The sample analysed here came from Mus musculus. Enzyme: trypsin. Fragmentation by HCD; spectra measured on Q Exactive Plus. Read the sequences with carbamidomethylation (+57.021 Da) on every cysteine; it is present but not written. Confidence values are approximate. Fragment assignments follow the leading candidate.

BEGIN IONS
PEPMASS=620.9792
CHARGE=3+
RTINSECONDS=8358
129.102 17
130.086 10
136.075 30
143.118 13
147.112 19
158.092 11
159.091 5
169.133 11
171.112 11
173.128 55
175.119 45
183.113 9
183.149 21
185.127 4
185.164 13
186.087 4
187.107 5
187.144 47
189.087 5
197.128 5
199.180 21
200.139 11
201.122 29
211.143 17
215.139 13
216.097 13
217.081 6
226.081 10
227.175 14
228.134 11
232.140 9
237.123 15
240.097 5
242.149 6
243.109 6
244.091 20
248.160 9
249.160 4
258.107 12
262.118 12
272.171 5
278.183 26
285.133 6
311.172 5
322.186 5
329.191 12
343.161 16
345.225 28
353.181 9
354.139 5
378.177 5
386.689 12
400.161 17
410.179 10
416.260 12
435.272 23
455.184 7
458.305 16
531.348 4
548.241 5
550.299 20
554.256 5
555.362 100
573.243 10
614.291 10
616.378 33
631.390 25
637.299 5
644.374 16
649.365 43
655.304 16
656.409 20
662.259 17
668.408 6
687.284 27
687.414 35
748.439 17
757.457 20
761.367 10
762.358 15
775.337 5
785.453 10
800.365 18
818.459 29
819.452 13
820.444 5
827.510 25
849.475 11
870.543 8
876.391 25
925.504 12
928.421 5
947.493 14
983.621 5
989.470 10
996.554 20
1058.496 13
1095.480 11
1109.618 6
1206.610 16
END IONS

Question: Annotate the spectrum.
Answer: y_1 +R = 175.119, y_2 +F = 322.186, y_3 +I = 435.272, y_4 +D = 550.299, y_5 +V = 649.365, y_6 +V = 748.439, y_7 +T = 849.475, y_10 +PME = 1206.610, b_2 +TV = 201.122, b_5 +TDH = 554.256, b_6 +T = 655.304, y_1-NH3 = 158.092, b_2-H2O = 183.113, b_6-H2O = 637.299, b_10-H2O = 1095.480, b_10-H2O 2+ = 548.241, b_14-H2O 2+ = 761.367, a_2 = 173.128, internal TDH = 354.139, internal TDHT = 455.184

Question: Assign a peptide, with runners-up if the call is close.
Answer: {"TVTDHTPMETVVDIFR": "99%"}